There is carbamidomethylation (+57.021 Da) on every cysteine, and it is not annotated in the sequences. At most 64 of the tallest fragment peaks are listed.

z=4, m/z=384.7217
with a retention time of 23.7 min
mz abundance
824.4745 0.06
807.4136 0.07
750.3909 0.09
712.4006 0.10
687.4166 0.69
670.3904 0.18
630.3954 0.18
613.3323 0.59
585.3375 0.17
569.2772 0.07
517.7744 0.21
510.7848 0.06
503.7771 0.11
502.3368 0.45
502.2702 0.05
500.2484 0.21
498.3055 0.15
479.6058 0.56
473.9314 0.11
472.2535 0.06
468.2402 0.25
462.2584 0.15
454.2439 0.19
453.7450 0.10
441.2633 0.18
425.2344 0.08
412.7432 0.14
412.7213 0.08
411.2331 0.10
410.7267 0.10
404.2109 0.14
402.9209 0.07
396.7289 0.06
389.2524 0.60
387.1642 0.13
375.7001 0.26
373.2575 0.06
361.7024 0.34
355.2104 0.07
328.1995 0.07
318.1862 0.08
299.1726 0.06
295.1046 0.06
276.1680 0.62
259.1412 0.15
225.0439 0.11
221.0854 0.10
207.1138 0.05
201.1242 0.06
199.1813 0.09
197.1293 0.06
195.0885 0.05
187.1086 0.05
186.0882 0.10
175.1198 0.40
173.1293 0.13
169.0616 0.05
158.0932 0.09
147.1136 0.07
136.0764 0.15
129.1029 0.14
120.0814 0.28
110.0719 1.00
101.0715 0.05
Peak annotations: y1 (175.12), y2 (276.17), y3 (389.25), y4 (502.34), y5 (630.40), y6 (687.42), y7 (824.47), y7(2+) (412.74), y10(3+) (402.92), y11(3+) (441.26), y12(3+) (479.61), b6 (712.40), b7(2+) (425.23), b8(2+) (453.75), b9(2+) (517.77), y1-NH3 (158.09), y2-NH3 (259.14), y6-NH3 (670.39), a2 (187.11), int. GQ (186.09), int. HG (195.09), int. GQI (299.17), int. DDR (387.16), int. DRII (498.31), int. DDRI (500.25), imm. Q (101.07), imm. H (110.07)
First choice: VDDRIIHGQIITR, confident, 99%
PTMs: none | Elemental formula: C66H114N22O20 | Matched intensity: 59% | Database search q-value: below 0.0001 | Precursor neutral mass: 1534.858 Da | Stretches of unproven order: R4-I6

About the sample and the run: Sample conditions: organism: mouse cecal microbiota; treatment: 100% U-13C glucose labelling; medium: deoxygenated M9 medium with 0.3 g/L sodium thioglycolate; setting: anaerobic incubation. Protease: trypsin. Note that the data were acquired on Orbitrap Fusion Lumos with HCD fragmentation.